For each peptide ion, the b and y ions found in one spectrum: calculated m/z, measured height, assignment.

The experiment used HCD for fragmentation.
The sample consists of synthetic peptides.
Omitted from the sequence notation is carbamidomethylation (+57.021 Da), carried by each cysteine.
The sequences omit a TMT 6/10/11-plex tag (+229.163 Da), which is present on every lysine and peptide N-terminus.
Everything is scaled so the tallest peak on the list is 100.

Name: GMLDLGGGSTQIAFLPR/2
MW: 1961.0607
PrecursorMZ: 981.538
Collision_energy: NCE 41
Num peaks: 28
175.12 19 y1
272.17 44 y2
287.19 55 b1
385.26 12 y3
418.23 63 b2
531.32 20 b3
532.32 11 y4
603.36 9 y5
646.34 100 b4
716.45 4 y6
759.43 16 b5
816.45 12 b6
844.50 4 y7
873.47 8 b7
930.49 12 b8
945.55 3 y8
1017.52 7 b9
1032.58 2 y9
1089.61 2 y10
1118.57 5 b10
1146.63 4 y11
1203.65 12 y12
1246.63 8 b11
1316.73 19 y13
1359.71 2 b12
1430.75 1 b13
1431.76 4 y14
1544.84 1 y15

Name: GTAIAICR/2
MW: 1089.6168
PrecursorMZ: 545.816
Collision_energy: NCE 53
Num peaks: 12
175.12 45 y1
260.14 1 y4^2+
287.19 12 b1
335.15 8 y2
388.24 39 b2
448.23 4 y3
459.28 100 b3
519.27 4 y4
572.36 47 b4
632.35 2 y5
643.40 16 b5
703.39 3 y6

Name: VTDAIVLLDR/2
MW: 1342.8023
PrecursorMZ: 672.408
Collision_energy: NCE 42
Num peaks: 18
175.12 100 y1
290.15 7 y2
329.24 22 b1
403.23 6 y3
430.29 6 b2
516.31 8 y4
545.31 55 b3
615.38 7 y5
616.35 66 b4
728.47 8 y6
729.43 71 b5
799.50 49 y7
828.50 38 b6
914.53 7 y8
941.59 9 b7
1015.58 20 y9
1054.67 1 b8
1169.70 7 b9

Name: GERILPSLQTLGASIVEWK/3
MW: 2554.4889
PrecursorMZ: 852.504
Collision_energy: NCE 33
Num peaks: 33
286.67 3 b3^2+
376.28 39 y1
395.74 2 y4^2+
399.76 4 b5^2+
448.28 2 b6^2+
491.80 5 b7^2+
548.34 10 b8^2+
562.36 65 y2
612.37 51 b9^2+
662.89 77 b10^2+
691.40 68 y3
719.43 59 b11^2+
747.95 74 b12^2+
783.46 83 b13^2+
790.47 100 y4
798.50 10 b5
826.98 86 b14^2+
879.50 2 y14^2+
883.52 34 b15^2+
903.55 22 y5
933.06 29 b16^2+
990.58 30 y6
997.58 28 b17^2+
1061.62 12 y7
1090.62 3 b18^2+
1095.67 5 b8
1118.64 37 y8
1223.73 5 b9
1231.72 9 y9
1324.78 5 b10
1332.77 5 y10
1437.86 2 b11
1565.92 2 b13

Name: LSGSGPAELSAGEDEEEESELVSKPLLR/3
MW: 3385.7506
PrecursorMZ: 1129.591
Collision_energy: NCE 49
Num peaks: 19
175.12 28 y1
288.20 5 y2
343.25 36 b1
401.29 2 y3
430.29 25 b2
487.31 20 b3
498.34 18 y4
574.34 37 b4
631.36 100 b5
728.41 7 b6
799.45 27 b7
855.60 2 y5
928.49 27 b8
942.63 5 y6
1041.58 3 b9
1128.61 2 b10
1154.78 2 y8
1283.82 1 y9
1370.86 1 y10

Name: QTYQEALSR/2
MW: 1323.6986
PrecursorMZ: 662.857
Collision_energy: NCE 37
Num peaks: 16
175.12 100 y1
262.15 19 y2
358.23 83 b1
375.24 12 y3
446.27 97 y4
459.28 60 b2
575.31 15 y5
622.34 68 b3
703.37 19 y6
750.40 63 b4
866.44 31 y7
879.44 93 b5
950.48 87 b6
967.48 73 y8
1063.56 23 b7
1150.59 30 b8

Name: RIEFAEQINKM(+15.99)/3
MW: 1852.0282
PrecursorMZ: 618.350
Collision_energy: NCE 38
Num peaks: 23
166.05 5 y1
193.64 5 b1^2+
314.70 25 b3^2+
386.27 9 b1
388.24 12 b4^2+
423.76 16 b5^2+
488.28 62 b6^2+
499.36 2 b2
523.31 10 y2
552.31 100 b7^2+
608.85 19 b8^2+
628.40 13 b3
637.35 18 y3
665.87 18 b9^2+
750.44 7 y4
775.47 13 b4
844.50 2 b10^2+
846.50 13 b5
878.50 3 y5
975.55 46 b6
1103.60 36 b7
1216.69 4 b8
1330.73 8 b9

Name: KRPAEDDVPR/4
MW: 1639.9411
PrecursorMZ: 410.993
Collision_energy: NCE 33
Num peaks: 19
136.59 1 y2^2+
175.12 22 y1
248.51 4 b2^3+
272.17 34 y2
294.22 4 b1^2+
304.54 1 b4^3+
347.56 7 b5^3+
371.24 33 y3
385.90 39 b6^3+
424.24 100 b7^3+
449.72 2 y8^2+
457.27 8 b8^3+
486.27 17 y4
601.29 11 y5
635.86 27 b7^2+
685.40 4 b8^2+
730.34 3 y6
801.37 2 y7
898.43 2 y8